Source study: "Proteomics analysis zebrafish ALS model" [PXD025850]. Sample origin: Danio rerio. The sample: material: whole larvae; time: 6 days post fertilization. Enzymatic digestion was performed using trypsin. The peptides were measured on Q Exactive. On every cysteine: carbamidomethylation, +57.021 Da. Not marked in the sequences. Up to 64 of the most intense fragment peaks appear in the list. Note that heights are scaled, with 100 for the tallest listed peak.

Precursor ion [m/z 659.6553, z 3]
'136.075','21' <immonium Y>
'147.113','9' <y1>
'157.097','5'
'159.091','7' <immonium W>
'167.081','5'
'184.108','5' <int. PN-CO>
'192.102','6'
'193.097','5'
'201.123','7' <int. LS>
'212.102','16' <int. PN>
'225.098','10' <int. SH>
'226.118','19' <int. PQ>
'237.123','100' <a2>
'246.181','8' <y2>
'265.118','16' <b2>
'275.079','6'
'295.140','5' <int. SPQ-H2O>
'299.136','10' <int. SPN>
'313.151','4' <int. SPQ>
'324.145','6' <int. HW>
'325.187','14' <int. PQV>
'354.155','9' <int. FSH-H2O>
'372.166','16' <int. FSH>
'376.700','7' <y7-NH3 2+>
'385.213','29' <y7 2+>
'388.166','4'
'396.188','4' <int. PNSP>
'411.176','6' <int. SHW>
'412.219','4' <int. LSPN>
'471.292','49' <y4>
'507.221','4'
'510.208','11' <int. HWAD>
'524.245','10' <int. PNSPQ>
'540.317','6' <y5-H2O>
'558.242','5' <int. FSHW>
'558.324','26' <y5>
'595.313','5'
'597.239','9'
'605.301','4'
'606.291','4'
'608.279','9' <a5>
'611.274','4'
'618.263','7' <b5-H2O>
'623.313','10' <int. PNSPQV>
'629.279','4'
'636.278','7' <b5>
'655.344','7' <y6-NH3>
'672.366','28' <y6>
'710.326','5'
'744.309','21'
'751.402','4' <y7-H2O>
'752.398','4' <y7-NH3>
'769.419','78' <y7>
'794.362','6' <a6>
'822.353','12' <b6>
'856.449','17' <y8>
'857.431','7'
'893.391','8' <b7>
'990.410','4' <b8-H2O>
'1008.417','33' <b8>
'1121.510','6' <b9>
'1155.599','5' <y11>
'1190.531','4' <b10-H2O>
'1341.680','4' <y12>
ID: TYFSHWADLSPNSPQVK, probability 99%
PTMs: none; Elemental formula: C91H129N23O27; Calculated monoisotopic mass: 1975.9428 Da; Explained intensity: 88%; Backbone bonds with an ion: 12 of 16; Observed mass: 1975.944 Da; Residues the ladder does not order: T1-Y2, F3-H5, P14-Q15